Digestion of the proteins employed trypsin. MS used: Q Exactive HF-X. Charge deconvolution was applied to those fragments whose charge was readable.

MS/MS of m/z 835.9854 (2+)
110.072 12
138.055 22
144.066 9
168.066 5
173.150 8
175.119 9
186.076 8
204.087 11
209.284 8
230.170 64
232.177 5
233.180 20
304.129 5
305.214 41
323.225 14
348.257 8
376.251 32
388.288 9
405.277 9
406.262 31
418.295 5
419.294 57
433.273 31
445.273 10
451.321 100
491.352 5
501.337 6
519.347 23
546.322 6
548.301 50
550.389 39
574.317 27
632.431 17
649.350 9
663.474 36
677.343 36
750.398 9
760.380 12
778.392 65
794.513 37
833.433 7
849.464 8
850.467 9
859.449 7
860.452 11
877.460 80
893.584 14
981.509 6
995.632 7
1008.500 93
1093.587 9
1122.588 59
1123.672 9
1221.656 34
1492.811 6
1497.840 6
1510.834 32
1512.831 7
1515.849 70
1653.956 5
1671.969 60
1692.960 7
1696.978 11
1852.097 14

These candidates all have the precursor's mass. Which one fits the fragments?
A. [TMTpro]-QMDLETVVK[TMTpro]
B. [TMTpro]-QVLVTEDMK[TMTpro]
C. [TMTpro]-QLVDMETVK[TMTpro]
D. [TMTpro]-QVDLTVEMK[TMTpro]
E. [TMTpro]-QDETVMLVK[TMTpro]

Answer: E
Matched fragment ions of the b and y series: 3 for A, 2 for B, 3 for C, 2 for D and 12 for E.

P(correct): 0.99
Peak annotations:
y1: 451.321
y2: 550.389
y3: 663.474
y4: 794.513
y5: 893.584
y7: 1123.672
b1: 433.273
b2: 548.301
b3: 677.343
b4: 778.392
b5: 877.460
b6: 1008.500
b4-H2O: 760.380
b5-H2O: 859.449
a1: 405.277
a3: 649.350
a4: 750.398
a5: 849.464
intact tag: 305.214
a5 isotope: 850.467